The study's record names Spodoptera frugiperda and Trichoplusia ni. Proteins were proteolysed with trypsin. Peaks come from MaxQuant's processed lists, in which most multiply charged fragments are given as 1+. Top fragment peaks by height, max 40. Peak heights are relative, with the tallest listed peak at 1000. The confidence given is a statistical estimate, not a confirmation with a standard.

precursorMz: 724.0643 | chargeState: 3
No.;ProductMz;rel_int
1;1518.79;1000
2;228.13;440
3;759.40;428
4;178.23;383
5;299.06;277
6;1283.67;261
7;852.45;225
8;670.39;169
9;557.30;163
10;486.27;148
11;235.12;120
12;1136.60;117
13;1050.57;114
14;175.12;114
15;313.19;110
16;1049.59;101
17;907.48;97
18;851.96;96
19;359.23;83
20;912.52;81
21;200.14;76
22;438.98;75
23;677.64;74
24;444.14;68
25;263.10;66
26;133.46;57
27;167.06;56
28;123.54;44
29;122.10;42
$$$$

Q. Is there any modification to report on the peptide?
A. No.

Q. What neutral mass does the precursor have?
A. Taking the proton mass 1.00728 off the m/z and then multiplying by 3 gives 2169.171 Da.

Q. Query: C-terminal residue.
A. Arginine, symbol R.

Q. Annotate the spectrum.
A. 175.12 is y1, 486.27 is y4, 557.30 is y5, 670.39 is y6, 912.52 is y8, 1049.59 is y9, 1136.60 is y10, 1283.67 is y11, 759.40 is y13^2+, 228.13 is b2, 235.12 is y4-NH3^2+, 200.14 is a2, 313.19 is int. LQA

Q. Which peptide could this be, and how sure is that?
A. LNLQALPHFSHELLAPVDR - 99%

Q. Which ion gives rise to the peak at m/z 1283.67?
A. You are looking at y11 at m/z 1283.67, which corresponds to the last 11 residues (FSHELLAPVDR), charge 1+.